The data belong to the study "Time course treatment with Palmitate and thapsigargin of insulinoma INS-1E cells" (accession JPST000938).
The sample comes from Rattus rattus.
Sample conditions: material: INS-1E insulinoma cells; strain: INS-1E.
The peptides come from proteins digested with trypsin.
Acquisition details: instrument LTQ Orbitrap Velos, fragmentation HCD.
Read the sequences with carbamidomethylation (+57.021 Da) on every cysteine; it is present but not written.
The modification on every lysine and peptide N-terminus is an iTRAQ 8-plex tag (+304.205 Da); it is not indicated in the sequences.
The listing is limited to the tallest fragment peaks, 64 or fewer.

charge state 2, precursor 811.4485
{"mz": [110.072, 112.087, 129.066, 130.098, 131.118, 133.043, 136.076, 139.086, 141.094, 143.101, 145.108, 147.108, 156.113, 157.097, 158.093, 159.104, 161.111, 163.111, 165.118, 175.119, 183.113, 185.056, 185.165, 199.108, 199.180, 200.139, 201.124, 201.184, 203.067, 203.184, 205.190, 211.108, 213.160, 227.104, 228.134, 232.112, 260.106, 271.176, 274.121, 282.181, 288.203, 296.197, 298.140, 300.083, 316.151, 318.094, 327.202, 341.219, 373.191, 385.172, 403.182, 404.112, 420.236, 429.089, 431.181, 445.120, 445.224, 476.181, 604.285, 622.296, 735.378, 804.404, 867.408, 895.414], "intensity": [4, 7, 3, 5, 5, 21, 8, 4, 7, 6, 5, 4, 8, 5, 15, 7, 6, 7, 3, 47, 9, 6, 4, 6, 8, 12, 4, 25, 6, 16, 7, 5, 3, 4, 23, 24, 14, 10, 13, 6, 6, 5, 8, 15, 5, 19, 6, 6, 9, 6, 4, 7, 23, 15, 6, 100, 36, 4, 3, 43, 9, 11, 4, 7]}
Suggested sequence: DSDLCVLNLIR
How sure: 0.99
Modifications: only the fixed ones; Error: +0.8 ppm; Backbone bonds with an ion: 6 of 10; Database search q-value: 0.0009; Neutral mass: 1620.882 Da
Annotation: 175.119: y1+ +R; 288.203: y2+ +I; 420.236: b1+ +D; 622.296: b3+ +SD; 735.378: b4+ +L; 895.414: b5+ +C; 158.093: y1-NH3+; 271.176: y2-NH3+; 604.285: b3-H2O+; 867.408: a5+; 298.140: SDL-H2O internal; 316.151: SDL internal; 327.202: VLN internal; 341.219: LNL internal; 373.191: LCV internal; 476.181: SDLC internal; 112.087: immonium R-NH3; 133.043: immonium C(cam)